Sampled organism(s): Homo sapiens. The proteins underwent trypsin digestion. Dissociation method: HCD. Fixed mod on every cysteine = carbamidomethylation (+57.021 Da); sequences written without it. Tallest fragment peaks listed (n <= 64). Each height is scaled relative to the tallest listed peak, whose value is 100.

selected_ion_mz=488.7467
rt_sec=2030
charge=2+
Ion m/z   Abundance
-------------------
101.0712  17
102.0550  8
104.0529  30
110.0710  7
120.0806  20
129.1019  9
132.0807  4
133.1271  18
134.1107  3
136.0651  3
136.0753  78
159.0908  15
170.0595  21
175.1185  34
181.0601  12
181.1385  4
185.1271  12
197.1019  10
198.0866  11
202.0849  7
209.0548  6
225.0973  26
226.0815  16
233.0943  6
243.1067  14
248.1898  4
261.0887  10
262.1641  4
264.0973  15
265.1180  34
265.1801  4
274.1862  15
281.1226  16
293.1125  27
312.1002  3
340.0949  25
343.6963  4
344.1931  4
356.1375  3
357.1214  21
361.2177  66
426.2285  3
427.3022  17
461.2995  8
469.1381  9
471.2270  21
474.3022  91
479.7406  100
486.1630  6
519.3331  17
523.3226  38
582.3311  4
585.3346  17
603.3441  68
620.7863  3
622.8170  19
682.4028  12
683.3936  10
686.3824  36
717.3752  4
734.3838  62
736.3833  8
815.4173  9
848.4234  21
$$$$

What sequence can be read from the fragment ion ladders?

Charge 2+ and m/z 488.7467 put the neutral mass of the precursor at 975.479 Da.

y series, read from the C-terminus, beginning at water plus a proton (19.018):
y1 175.1185: +156.1007 = R
y2 274.1862: +99.0677 = V
y3 361.2177: +87.0315 = S
y4 474.3022: +113.0845 = L/I
y5 603.3441: +129.0419 = E
y6 734.3838: +131.0397 = M
y7 848.4234: +114.0396 = N
Step from the final y ion to the whole peptide (MH+): 128.06 = Q

QNMELSVR matches; calculated mass 975.481 Da. The steps do not tell L from I, so the letters chosen there are not shown by the ladders.

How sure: confident, 99%
What each peak is: 101.0712 (a1), 102.0550 (immonium E), 104.0529 (immonium M), 175.1185 (y1), 225.0973 (b2-H2O), 226.0815 (b2-NH3), 233.0943 (internal ME-CO), 243.1067 (b2), 261.0887 (internal ME), 274.1862 (y2), 344.1931 (y3-NH3), 356.1375 (b3-H2O), 357.1214 (b3-NH3), 361.2177 (y3), 474.3022 (y4), 479.7406 (precursor-H2O^2), 486.1630 (b4-NH3), 585.3346 (y5-H2O), 603.3441 (y5), 734.3838 (y6), 848.4234 (y7)